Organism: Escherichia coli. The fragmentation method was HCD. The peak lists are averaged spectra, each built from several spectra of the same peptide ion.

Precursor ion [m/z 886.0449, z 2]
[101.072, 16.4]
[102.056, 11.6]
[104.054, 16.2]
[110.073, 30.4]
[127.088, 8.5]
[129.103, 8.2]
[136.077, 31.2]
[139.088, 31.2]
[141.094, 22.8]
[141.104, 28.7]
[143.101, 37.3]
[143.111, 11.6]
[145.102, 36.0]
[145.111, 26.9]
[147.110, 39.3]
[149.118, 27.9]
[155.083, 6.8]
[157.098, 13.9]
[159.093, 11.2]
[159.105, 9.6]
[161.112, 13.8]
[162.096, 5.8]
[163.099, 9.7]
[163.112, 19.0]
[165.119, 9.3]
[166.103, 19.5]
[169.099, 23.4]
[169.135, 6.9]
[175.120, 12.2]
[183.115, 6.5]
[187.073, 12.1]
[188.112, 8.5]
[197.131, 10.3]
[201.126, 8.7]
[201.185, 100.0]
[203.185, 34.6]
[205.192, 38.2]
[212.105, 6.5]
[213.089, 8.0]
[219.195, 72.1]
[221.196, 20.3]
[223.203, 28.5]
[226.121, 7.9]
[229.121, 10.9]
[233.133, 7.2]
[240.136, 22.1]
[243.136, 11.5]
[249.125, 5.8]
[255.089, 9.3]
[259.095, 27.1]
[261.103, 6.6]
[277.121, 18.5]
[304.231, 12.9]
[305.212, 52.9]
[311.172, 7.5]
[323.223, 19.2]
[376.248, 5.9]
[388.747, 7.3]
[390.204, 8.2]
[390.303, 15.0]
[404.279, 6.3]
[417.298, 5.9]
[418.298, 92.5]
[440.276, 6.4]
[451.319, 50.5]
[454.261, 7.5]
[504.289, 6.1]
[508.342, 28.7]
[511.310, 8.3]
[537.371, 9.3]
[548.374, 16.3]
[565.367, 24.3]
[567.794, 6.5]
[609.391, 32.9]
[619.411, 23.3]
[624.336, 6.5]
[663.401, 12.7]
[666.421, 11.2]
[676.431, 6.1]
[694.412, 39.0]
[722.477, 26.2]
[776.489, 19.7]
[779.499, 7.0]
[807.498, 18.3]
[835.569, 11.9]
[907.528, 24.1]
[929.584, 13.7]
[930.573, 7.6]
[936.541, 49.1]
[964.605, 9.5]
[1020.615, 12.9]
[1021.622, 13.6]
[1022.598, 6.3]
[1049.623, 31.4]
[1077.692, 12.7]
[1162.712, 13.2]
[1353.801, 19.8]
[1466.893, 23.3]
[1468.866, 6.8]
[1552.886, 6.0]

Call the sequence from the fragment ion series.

Converting the precursor at m/z 886.0449 (2+) to neutral mass gives 1770.075 Da.

Take water plus a proton (19.018) as the start and read the y series from the C-terminus:
y1 451.319: +432.301 = K(+304.21)
y2 508.342: +57.023 = G
y3 609.391: +101.049 = T
y4 722.477: +113.086 = L/I
y5 835.569: +113.092 = L/I
y6 964.605: +129.036 = E
y7 1077.692: +113.087 = L/I
y9 1353.801: +276.109 = perhaps E + F (order unknown)
From the end of the y ladder to the whole peptide (MH+): 417.28 = L/I with the terminal +304.21

Here is the b series, read from the N-terminus and starting from a proton (1.007):
b1 418.298: +417.291 = L/I with the terminal +304.21
b2 565.367: +147.069 = F
b3 694.412: +129.045 = E
b4 807.498: +113.086 = L/I
b5 936.541: +129.043 = E
b6 1049.623: +113.082 = L/I
b7 1162.712: +113.089 = L/I
Gap between the last b ion and the whole peptide (MH+, less water): 590.36 = a gap of unknown composition

Sequence matched: (itraq8)-IFELEILTGK(itraq8) (theoretical mass 1770.075 Da). The ladders do not distinguish L from I.

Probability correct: 99%
Peaks accounted for: 418.298 b(1) | 305.212 whole tag | 451.319 y(1) | 936.541 b(5) | 694.412 b(3) | 609.391 y(3) | 1049.623 b(6) | 508.342 y(2) | 722.477 y(4) | 565.367 b(2) | 1353.801 y(9) | 807.498 b(4) | 390.303 a(1) | 1021.622 a(6) | 1162.712 b(7) | 1077.692 y(7) | 835.569 y(5) | 102.056 E immonium | 666.421 a(3) | 964.605 y(6) | 537.371 a(2) | 390.204 int. FEL | 779.499 a(4)